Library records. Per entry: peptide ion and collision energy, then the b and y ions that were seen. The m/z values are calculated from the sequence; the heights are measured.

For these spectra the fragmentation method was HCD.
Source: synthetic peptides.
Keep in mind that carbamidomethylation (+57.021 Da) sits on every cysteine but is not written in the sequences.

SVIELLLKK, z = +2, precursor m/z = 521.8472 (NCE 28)
147.113(110) y1;
187.108(440) b2;
275.208(90) y2;
300.192(90) b3;
388.292(70) y3;
428.797(600) y7^2+;
429.234(80) b4;
478.331(80) y8^2+;
501.376(110) y4;
542.318(50) b5;
614.460(240) y5;
655.403(70) b6;
743.503(520) y6;
768.487(20) b7;
856.587(1000) y7

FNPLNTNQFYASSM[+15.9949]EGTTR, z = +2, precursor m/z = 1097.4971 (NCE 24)
175.119(20) y1;
262.119(70) b2;
276.167(20) y2;
359.171(40) b3;
434.236(30) y4;
472.255(40) b4;
563.278(20) y5;
586.298(40) b5;
687.346(40) b6;
710.314(30) y6;
797.346(60) y7;
801.389(20) b7;
861.873(10) y15^2+;
884.378(130) y8;
929.448(30) b8;
955.415(160) y9;
966.941(1000) y17^2+;
1023.963(20) y18^2+;
1076.516(30) b9;
1118.478(150) y10;
1239.579(20) b10;
1265.547(120) y11;
1310.616(20) b11;
1393.605(60) y12;
1507.648(70) y13;
1608.696(70) y14;
1722.739(80) y15;
1932.876(10) y17

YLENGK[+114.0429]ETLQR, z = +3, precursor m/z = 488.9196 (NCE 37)
175.119(330) y1;
277.155(160) b2;
303.178(330) y2;
406.197(30) b3;
416.262(350) y3;
444.749(60) y6^2+;
473.259(80) y7^2+;
517.309(780) y4;
525.249(40) b8^2+;
577.262(40) b5;
646.352(1000) y5;
888.490(100) y6;
945.511(170) y7;
1059.554(80) y8;
1188.597(10) y9

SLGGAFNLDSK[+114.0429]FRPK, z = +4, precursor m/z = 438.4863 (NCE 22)
147.113(10) y1;
201.123(320) b2;
244.166(60) y2;
274.171(10) y4^2+;
315.166(20) b4;
368.877(80) y8^3+;
386.203(200) b5;
395.240(30) y5^2+;
400.267(20) y3;
406.891(40) y9^3+;
438.756(470) y6^2+;
455.914(90) y10^3+;
479.593(130) y11^3+;
496.270(930) y7^2+;
498.600(70) y12^3+;
517.607(310) y13^3+;
533.272(60) b6;
547.335(80) y4;
552.812(780) y8^2+;
555.302(40) y14^3+;
609.833(1000) y9^2+;
647.315(120) b7;
683.367(720) y10^2+;
718.886(260) y11^2+;
747.397(20) y12^2+;
775.907(20) y13^2+;
876.505(20) y6;
991.532(40) y7

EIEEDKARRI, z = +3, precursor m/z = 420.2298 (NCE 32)
132.102(50) y1;
243.134(20) b2;
258.174(10) y4^2+;
288.203(20) y2;
322.222(370) y5^2+;
379.735(180) y6^2+;
444.257(320) y7^2+;
508.778(1000) y8^2+;
565.320(80) y9^2+

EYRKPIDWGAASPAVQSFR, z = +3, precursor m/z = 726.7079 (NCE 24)
402.722(381) y7^2+;
446.238(143) y8^2+;
451.740(190) b7^2+;
537.278(95) y4;
544.780(95) b8^2+;
573.291(95) b9^2+;
608.809(238) b10^2+;
636.346(48) y5;
644.328(381) b11^2+;
687.844(619) b12^2+;
707.383(95) y6;
787.446(48) b6;
804.436(1000) y7;
891.468(524) y8;
902.473(95) b7;
962.505(333) y9;
1033.542(143) y10;
1090.564(190) y11;
1374.680(48) b12

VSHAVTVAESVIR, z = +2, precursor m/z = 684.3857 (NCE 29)
175.119(100) y1;
187.108(10) b2;
288.203(30) y2;
324.167(480) b3;
387.271(10) y3;
395.204(620) b4;
474.303(110) y4;
494.272(340) b5;
591.336(1000) y11^2+;
595.320(90) b6;
603.346(100) y5;
634.852(300) y12^2+;
674.383(320) y6;
694.388(50) b7;
765.425(30) b8;
773.452(250) y7;
874.499(880) y8;
894.468(20) b9;
973.568(750) y9;
1044.605(650) y10;
1181.664(30) y11

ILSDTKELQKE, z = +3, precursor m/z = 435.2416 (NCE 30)
148.060(200) y1;
227.175(200) b2;
276.155(380) y2;
387.721(50) y6^2+;
404.214(70) y3;
429.234(60) b4;
438.245(530) y7^2+;
495.759(100) y8^2+;
517.298(100) y4;
539.275(1000) y9^2+;
578.832(10) b10^2+;
595.817(570) y10^2+;
646.341(190) y5;
774.436(90) y6;
787.420(30) b7;
875.483(90) y7;
990.510(60) y8;
1077.542(30) y9

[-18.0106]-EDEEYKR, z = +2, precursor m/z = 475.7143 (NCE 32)
175.119(580) y1;
227.066(310) b2;
298.164(90) y4^2+;
303.214(530) y2;
356.109(340) b3;
362.685(250) y5^2+;
420.198(110) y6^2+;
466.277(1000) y3;
485.151(140) b4;
595.320(400) y4;
724.362(110) y5

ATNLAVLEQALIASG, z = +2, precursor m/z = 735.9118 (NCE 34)
163.071(1000) y2;
173.092(280) b2;
234.108(470) y3;
287.135(680) b3;
400.219(450) b4;
471.256(700) b5;
570.325(700) b6;
683.409(200) b7;
812.451(190) b8;
940.510(140) b9;
1011.547(850) b10;
1124.631(230) b11

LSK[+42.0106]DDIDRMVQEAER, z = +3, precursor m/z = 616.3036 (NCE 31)
175.119(50) y1;
201.123(50) b2;
375.199(40) y3;
486.256(10) b4;
493.251(10) b8^2+;
504.241(30) y4;
509.759(110) y8^2+;
567.272(60) y9^2+;
623.814(170) y10^2+;
632.300(70) y5;
681.328(250) y11^2+;
731.368(30) y6;
738.841(600) y12^2+;
823.894(550) y13^2+;
862.409(20) y7;
867.410(1000) y14^2+;
1116.535(20) b9

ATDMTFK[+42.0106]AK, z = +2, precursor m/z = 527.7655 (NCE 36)
147.113(110) y1;
173.092(450) b2;
218.150(250) y2;
288.119(340) b3;
388.255(740) y3;
535.324(630) y4;
636.372(1000) y5;
767.412(590) y6;
882.439(800) y7;
983.487(70) y8